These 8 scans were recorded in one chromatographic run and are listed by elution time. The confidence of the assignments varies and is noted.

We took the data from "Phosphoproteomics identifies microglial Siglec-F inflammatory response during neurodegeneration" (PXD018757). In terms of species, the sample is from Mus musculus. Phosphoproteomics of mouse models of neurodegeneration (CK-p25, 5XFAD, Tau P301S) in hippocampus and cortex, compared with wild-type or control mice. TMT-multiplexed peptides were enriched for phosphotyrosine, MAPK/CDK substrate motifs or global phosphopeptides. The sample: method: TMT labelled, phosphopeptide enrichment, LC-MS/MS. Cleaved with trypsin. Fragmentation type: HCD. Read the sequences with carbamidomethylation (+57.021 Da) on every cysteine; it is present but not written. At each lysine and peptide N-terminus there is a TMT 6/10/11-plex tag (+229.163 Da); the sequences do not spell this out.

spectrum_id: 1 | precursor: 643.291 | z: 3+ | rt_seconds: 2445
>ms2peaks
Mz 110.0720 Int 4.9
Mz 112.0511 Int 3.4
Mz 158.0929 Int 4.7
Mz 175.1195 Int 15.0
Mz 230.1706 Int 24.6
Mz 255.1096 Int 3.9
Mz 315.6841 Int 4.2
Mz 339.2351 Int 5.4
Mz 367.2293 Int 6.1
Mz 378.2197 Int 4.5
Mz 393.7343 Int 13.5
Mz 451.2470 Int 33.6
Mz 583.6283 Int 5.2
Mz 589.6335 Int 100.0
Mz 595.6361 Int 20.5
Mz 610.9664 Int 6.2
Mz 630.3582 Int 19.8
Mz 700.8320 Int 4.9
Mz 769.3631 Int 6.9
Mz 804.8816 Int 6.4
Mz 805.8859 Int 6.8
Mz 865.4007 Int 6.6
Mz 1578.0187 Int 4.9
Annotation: y1 at 175.1195, y6 at 630.3582, y6++ at 315.6841, y7++ at 393.7343, y8++ at 451.2470, b1 at 367.2293, y1-NH3 at 158.0929, a1 at 339.2351, Imm-H at 110.0720, intact tag at 230.1706
Plausible peptides:
1. HS[Phospho]SGSM[Oxidation]DDRPSISAR, 30%
2. HSS[Phospho]GSM[Oxidation]DDRPSISAR, 30%
3. HSSGS[Phospho]M[Oxidation]DDRPSISAR, 25%

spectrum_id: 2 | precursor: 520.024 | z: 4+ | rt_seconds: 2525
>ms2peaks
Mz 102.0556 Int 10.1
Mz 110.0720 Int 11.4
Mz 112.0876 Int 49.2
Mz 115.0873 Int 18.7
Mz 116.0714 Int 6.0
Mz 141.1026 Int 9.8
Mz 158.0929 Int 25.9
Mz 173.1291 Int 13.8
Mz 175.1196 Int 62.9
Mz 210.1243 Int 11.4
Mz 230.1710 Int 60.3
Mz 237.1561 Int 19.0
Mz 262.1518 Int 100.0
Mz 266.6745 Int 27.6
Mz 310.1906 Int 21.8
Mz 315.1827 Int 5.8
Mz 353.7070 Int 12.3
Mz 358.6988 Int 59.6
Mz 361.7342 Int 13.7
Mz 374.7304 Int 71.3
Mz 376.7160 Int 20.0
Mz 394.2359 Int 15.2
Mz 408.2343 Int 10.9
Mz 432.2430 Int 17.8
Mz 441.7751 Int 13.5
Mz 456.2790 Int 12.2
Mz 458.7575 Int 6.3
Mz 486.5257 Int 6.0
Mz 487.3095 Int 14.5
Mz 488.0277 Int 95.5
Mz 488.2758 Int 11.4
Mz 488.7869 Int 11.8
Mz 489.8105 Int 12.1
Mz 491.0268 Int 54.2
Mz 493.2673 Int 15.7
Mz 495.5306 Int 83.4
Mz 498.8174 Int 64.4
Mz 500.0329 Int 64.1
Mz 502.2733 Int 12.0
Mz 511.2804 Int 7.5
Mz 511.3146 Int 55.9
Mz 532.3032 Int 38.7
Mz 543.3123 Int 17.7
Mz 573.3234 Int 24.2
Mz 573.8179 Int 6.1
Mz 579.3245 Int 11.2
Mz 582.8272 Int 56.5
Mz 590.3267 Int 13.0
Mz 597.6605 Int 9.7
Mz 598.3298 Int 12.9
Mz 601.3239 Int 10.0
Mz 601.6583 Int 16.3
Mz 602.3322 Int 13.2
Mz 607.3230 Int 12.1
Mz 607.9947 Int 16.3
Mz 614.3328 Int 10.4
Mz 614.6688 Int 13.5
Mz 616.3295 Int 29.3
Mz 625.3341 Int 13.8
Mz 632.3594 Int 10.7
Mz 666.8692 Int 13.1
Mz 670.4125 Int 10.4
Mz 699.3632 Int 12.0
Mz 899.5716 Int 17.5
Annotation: y1 at 175.1196, y2 at 262.1518, y4++ at 374.7304, y5++ at 432.2430, y6++ at 488.7869, y7++ at 532.3032, y8++ at 582.8272, y9++ at 632.3594, b2++ at 237.1561, y1-NH3 at 158.0929, y8-H2O++ at 573.8179, y10-H2O++ at 666.8692, b2-NH3 at 456.2790, b3-NH3 at 543.3123, b4-H3PO4++ at 315.1827, b5-H3PO4++ at 358.6988, b6-H3PO4++ at 408.2343, b7-H3PO4++ at 458.7575, b8-H3PO4++ at 502.2733, b10-H3PO4++ at 616.3295, precursor-H3PO4++++ at 495.5306, internal KE at 487.3095, internal DKE at 602.3322, Imm-E at 102.0556, Imm-R-NH3 at 112.0876, intact tag at 230.1710
Plausible peptides:
1. SRSS[Phospho]SVTSIDKESR, 60%
2. SRSSS[Phospho]VTSIDKESR, 25%
3. SRS[Phospho]SSVTSIDKESR, 10%

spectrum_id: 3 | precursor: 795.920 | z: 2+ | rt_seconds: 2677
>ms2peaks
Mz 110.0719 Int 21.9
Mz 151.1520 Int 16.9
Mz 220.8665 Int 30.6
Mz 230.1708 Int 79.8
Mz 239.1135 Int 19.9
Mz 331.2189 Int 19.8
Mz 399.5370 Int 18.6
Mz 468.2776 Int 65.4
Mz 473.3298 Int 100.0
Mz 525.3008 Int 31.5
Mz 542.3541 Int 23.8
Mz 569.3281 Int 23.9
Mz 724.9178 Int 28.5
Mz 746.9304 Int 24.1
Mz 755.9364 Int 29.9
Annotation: y2 at 473.3298, b1 at 331.2189, b2 at 468.2776, b3 at 569.3281, y3-H3PO4 at 542.3541, precursor-H3PO4++ at 746.9304, internal HT at 239.1135, Imm-H at 110.0719, intact tag at 230.1708
Plausible peptides:
1. THTPSPTS[Phospho]PK, 90%
Modified residues: phosphorylation on S8; Bond coverage: 4 of 9

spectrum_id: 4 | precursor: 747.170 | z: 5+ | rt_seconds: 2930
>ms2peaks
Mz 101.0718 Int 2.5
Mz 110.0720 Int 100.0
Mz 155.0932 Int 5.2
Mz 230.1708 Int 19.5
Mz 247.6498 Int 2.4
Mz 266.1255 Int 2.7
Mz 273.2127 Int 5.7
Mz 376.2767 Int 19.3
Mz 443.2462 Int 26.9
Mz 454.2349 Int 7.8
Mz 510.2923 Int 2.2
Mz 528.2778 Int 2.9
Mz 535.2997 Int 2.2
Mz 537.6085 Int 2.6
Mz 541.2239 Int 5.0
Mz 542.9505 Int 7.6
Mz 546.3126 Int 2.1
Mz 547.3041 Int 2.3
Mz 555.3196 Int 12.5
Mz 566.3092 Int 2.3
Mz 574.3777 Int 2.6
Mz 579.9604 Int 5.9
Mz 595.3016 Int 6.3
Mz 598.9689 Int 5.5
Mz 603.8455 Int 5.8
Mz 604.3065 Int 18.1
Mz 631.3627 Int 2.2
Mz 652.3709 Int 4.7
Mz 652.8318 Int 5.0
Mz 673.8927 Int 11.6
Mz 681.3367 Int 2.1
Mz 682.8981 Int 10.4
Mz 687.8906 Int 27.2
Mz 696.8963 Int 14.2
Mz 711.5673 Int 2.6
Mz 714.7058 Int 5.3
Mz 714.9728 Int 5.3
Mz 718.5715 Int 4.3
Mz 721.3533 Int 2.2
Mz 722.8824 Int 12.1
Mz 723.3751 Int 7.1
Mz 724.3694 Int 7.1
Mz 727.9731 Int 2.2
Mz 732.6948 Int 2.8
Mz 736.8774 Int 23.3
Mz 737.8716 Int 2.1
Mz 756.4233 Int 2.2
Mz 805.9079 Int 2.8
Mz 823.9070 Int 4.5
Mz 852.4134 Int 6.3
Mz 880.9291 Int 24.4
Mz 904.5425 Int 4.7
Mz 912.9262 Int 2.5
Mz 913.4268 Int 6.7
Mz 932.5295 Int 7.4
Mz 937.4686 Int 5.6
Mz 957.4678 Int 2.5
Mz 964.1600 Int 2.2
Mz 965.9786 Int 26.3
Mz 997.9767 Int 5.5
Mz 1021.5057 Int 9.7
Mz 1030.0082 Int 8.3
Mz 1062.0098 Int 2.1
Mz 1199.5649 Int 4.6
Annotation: y1 at 376.2767, y15++ at 912.9262, y17++ at 997.9767, y18++ at 1062.0098, b3 at 541.2239, b6++ at 454.2349, b10++ at 604.3065, b11++ at 652.8318, b13++ at 736.8774, b15+++ at 579.9604, b16+++ at 598.9689, y4-CH4SO at 631.3627, y9-CH4SO at 1199.5649, y15-CH4SO++ at 880.9291, y17-CH4SO++ at 965.9786, y18-CH4SO++ at 1030.0082, b3-H3PO4 at 443.2462, b10-H3PO4++ at 555.3196, b10-H2O++ at 595.3016, b11-H3PO4++ at 603.8455, b12-H3PO4++ at 652.3709, b13-H3PO4++ at 687.8906, b14-H3PO4++ at 756.4233, internal HQ at 266.1255, Imm-Q at 101.0718, Imm-H at 110.0720, intact tag at 230.1708
Plausible peptides:
1. GSS[Phospho]PIRGVSGPPAHQGLGGPGHRPSSHCGM[Oxidation]DK, 75%
2. GS[Phospho]SPIRGVSGPPAHQGLGGPGHRPSSHCGM[Oxidation]DK, 15%

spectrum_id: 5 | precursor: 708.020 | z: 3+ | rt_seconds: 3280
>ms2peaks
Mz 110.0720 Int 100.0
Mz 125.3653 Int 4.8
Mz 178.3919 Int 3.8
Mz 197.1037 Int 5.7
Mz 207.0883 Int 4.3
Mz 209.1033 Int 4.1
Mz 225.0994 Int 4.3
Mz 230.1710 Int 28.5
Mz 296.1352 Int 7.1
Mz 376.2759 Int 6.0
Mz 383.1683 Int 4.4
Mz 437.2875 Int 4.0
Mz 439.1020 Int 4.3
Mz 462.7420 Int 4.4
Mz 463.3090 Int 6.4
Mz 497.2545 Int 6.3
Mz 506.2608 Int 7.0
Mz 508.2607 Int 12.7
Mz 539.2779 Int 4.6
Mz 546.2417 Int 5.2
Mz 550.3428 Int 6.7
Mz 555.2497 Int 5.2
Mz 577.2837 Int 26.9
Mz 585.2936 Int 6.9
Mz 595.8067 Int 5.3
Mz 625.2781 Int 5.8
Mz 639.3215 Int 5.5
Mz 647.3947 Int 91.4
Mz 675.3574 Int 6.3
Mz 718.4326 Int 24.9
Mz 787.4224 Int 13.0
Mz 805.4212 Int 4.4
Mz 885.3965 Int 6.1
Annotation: y1 at 376.2759, y2 at 463.3090, y3 at 550.3428, y4 at 647.3947, y5 at 718.4326, b2 at 508.2607, b5 at 885.3965, b7++ at 555.2497, b3-H3PO4 at 577.2837, b5-H3PO4 at 787.4224, b6-H3PO4++ at 462.7420, b7-H3PO4++ at 506.2608, b7-H2O++ at 546.2417, b9-H3PO4++ at 585.2936, b9-H2O++ at 625.2781, precursor-H3PO4+++ at 675.3574, internal HS-CO at 197.1037, internal HS-H2O at 207.0883, internal HA at 209.1033, internal HS at 225.0994, internal HSA at 296.1352, internal HSAS at 383.1683, Imm-H at 110.0720, intact tag at 230.1710
Plausible peptides:
1. YDS[Phospho]PLHSASHAPSSK, 99%
Modified residues: phosphorylation on S3; Bond coverage: 8 of 14

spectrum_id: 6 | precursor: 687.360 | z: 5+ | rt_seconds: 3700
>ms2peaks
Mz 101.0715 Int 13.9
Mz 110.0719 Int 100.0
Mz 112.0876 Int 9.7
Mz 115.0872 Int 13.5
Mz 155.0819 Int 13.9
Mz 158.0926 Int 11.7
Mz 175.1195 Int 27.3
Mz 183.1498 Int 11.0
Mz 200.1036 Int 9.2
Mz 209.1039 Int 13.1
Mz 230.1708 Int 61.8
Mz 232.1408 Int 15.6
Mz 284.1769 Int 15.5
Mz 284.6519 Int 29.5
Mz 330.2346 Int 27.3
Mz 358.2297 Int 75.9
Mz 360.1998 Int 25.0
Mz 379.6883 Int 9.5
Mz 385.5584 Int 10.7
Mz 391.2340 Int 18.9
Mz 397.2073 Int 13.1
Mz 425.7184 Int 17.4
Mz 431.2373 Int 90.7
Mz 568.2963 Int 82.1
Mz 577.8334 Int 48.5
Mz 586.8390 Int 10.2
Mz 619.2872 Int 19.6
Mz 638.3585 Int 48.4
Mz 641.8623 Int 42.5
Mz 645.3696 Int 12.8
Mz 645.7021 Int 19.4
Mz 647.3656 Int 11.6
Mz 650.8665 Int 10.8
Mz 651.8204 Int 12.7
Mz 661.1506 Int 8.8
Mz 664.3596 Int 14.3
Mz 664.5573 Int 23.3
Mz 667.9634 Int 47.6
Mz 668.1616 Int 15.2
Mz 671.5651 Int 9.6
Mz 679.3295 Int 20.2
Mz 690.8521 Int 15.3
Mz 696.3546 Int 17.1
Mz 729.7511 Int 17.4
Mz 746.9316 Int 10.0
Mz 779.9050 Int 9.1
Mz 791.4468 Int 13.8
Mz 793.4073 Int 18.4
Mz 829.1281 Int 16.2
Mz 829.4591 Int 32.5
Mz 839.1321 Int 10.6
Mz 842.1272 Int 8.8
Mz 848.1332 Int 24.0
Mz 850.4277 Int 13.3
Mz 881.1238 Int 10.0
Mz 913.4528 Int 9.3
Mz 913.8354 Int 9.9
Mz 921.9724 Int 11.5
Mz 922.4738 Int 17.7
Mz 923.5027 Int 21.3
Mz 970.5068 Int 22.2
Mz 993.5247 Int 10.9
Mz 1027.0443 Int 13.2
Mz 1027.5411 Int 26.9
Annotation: y1 at 175.1195, y2 at 232.1408, y3 at 360.1998, y4 at 431.2373, y5 at 568.2963, y5++ at 284.6519, y6 at 696.3546, y7 at 793.4073, y7++ at 397.2073, y8 at 850.4277, y8++ at 425.7184, y13++ at 651.8204, y18++ at 921.9724, y20++ at 1027.0443, b1 at 358.2297, b8++ at 690.8521, y1-NH3 at 158.0926, y6-NH3 at 679.3295, y18-NH3++ at 913.4528, b7-H3PO4++ at 577.8334, b8-H3PO4++ at 641.8623, b10-H3PO4++ at 746.9316, a1 at 330.2346, internal PG at 155.0819, internal AQ at 200.1036, internal HA at 209.1039, Imm-Q at 101.0715, Imm-H at 110.0719, Imm-R-NH3 at 112.0876, intact tag at 230.1708, y18++ isotope at 922.4738, y20++ isotope at 1027.5411
Plausible peptides:
1. QPS[Phospho]ASKDQPLAVDRVPGPSNGPQHAQGR, 60%
2. QPSAS[Phospho]KDQPLAVDRVPGPSNGPQHAQGR, 30%

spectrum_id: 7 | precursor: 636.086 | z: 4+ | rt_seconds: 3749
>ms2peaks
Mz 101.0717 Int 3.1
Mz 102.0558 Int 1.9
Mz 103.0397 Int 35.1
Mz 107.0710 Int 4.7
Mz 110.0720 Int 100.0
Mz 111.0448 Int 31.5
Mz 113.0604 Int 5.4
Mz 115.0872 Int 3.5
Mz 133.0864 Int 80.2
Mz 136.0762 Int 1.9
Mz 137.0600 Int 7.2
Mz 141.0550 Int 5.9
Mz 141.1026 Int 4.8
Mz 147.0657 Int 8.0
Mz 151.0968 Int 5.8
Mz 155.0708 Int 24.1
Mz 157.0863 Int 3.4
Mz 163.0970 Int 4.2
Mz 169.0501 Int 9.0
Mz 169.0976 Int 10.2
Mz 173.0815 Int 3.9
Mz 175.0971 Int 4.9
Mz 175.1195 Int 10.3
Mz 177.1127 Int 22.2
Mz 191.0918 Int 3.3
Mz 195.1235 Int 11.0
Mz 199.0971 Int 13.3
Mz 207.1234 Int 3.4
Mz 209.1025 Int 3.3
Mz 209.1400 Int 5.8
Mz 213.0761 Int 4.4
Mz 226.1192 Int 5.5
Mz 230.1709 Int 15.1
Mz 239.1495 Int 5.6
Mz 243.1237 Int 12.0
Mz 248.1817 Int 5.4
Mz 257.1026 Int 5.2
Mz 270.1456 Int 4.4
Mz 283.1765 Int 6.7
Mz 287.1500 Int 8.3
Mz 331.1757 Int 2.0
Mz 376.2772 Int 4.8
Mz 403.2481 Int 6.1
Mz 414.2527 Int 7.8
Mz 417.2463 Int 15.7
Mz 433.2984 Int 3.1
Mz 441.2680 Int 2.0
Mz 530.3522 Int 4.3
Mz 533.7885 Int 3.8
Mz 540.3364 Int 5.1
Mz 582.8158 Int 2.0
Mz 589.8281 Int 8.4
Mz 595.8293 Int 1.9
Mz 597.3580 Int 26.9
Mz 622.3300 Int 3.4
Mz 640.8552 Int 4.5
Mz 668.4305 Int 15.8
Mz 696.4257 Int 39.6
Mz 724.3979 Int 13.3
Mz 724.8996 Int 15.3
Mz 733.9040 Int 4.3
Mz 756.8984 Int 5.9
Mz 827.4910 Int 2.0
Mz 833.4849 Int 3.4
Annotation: y1 at 175.1195, b3 at 441.2680, b4 at 540.3364, b5 at 597.3580, b6 at 696.4257, b7 at 833.4849, b7++ at 417.2463, y5-CH4SO at 827.4910, b14-NH3++ at 733.9040, a6 at 668.4305, internal PAT at 270.1456, Imm-Q at 101.0717, Imm-H at 110.0720, intact tag at 230.1709
Plausible peptides:
1. GPGVGVHVPATPQGS[Phospho]PM[Oxidation]KDR, 65%
2. GPGVGVHVPAT[Phospho]PQGSPM[Oxidation]KDR, 25%

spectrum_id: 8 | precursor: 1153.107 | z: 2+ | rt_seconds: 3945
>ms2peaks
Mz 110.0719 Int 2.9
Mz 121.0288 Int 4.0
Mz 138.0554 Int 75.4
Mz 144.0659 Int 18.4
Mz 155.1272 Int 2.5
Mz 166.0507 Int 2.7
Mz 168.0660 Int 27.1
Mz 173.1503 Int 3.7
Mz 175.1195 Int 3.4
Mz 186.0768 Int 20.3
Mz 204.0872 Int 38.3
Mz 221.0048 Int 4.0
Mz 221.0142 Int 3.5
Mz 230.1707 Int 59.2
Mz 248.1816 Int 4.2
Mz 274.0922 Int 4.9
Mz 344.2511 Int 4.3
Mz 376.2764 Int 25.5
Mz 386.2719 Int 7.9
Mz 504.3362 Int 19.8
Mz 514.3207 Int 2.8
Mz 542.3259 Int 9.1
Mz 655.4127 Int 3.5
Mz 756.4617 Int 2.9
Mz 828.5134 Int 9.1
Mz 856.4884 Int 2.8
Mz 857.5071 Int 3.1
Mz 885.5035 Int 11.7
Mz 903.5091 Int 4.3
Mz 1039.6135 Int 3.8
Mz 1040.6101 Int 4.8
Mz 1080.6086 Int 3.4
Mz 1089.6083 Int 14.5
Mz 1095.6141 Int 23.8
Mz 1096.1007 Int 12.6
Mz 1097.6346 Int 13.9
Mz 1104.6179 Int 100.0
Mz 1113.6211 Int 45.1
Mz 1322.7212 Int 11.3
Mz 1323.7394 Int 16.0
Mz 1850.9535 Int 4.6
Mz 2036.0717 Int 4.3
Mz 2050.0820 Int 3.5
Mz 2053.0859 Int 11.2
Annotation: y1 at 376.2764, y2 at 504.3362, y5 at 828.5134, y8 at 1039.6135, y11 at 1322.7212, b1 at 386.2719, b3-H3PO4 at 542.3259, b4-H3PO4 at 655.4127, b5-H3PO4 at 756.4617, b6-H3PO4 at 885.5035, intact tag at 230.1707, y8 isotope at 1040.6101
Plausible peptides:
1. RSS[Phospho]ITEPEGPGGPNIQK, 45%
2. RS[Phospho]SITEPEGPGGPNIQK, 30%
3. RSSIT[Phospho]EPEGPGGPNIQK, 25%